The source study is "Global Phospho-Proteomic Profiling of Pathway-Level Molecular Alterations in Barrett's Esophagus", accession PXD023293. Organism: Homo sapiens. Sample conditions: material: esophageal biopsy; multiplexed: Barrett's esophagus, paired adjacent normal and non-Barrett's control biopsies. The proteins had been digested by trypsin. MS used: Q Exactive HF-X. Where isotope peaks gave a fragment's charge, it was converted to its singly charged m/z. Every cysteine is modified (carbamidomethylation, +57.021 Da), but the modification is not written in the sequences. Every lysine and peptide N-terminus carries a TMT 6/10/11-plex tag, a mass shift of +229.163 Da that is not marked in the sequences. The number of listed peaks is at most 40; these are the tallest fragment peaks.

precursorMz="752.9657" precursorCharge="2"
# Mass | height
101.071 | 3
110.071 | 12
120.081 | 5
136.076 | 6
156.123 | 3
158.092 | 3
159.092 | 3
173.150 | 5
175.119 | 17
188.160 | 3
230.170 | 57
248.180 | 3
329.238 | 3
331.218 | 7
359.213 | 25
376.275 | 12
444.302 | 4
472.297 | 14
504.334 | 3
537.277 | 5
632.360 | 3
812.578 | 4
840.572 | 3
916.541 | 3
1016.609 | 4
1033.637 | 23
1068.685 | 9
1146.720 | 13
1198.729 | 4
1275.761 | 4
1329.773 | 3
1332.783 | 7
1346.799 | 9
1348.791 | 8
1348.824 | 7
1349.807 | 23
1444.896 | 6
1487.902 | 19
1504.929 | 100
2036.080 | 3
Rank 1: ELPSFLGKR - 98%
Modified residues: only the fixed ones | Elemental formula: C64[13C]8H119N15[15N]2O17 | Theoretical neutral mass: 1503.9179 Da | Precursor mass error: -0.7 ppm | Share of listed intensity explained: 62% | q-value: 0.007 | Taxon: Homo sapiens | Measured neutral mass: 1503.917 Da | Stretches of unproven order: P3-L6, G7-K8
Matched peaks:
- precursor, 1504.929
- cleaved tag, 230.170
- b1, 359.213
- y7, 1033.637
- y1, 175.119
- b2, 472.297
- y8, 1146.720
- a1, 331.218
- Imm-F, 120.081
- a2, 444.302
- y7-NH3, 1016.609
- y1-NH3, 158.092
- b6, 916.541